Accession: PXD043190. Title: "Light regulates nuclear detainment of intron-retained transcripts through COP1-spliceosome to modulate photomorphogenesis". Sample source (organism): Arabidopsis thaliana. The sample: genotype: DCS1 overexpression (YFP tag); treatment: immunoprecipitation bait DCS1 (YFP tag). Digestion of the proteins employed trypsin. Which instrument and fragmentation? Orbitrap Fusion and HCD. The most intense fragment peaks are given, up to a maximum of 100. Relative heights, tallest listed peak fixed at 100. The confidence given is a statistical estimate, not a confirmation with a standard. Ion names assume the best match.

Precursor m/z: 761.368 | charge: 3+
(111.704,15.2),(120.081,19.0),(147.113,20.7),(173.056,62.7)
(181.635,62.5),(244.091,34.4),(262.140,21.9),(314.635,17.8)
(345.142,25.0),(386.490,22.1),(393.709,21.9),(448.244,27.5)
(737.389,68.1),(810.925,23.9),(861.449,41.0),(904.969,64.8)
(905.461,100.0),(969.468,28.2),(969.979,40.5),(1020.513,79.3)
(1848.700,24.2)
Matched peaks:
120.081 immonium F
147.113 y1
173.056 b2
244.091 b3
262.140 y2
345.142 b4
448.244 y4
737.389 y13++
810.925 y14++
861.449 y15++
904.969 y16++
Call: DGATESTFPAIRDPTQFSVDK
Match confidence: almost certain
Competing matches: none
Formula: C99H152N26O36 | Calculated mass: 2281.0863 Da | Share of listed intensity explained: 50% | Cleavages seen: 10 of 20 | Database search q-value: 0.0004 | Neutral mass: 2281.082 Da